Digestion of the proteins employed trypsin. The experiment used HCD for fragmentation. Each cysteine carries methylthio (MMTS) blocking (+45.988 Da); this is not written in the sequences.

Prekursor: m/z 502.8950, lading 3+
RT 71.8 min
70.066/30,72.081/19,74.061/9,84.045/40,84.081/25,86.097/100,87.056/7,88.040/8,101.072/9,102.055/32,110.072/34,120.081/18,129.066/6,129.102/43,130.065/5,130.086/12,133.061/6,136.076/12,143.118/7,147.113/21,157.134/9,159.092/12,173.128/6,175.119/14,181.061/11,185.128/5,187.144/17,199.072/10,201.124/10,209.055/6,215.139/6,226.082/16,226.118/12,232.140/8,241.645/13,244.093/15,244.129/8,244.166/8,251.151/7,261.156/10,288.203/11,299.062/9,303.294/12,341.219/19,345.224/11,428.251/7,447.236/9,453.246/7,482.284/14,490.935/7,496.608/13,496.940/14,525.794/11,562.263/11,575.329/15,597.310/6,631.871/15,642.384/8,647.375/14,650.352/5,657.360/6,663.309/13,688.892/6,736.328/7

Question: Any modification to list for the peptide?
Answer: No, none.

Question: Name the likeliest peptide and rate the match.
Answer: ENEDDKLTDWNK, 99%

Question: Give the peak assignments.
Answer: imm L/I = 86.10 | y1-H2O = 129.10 | imm E-H2O = 84.05 | a1 = 102.06 | imm K-NH3 = 84.08 | y1 = 147.11 | b2-H2O = 226.08 | b2 = 244.09 | y5 = 663.31 | imm W = 159.09 | y1-NH3 = 130.09 | y4 = 562.26 | y2 = 261.16 | y3 = 447.24 | y1^2+ = 74.06 | imm D = 88.04 | y2-NH3 = 244.13 | imm N = 87.06

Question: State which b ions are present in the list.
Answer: b2.

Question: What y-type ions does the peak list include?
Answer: y1, y2, y3, y4 and y5.

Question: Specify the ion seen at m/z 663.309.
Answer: m/z 663.309 is assigned as y5, that is, the last 5 residues (TDWNK), charge 1+.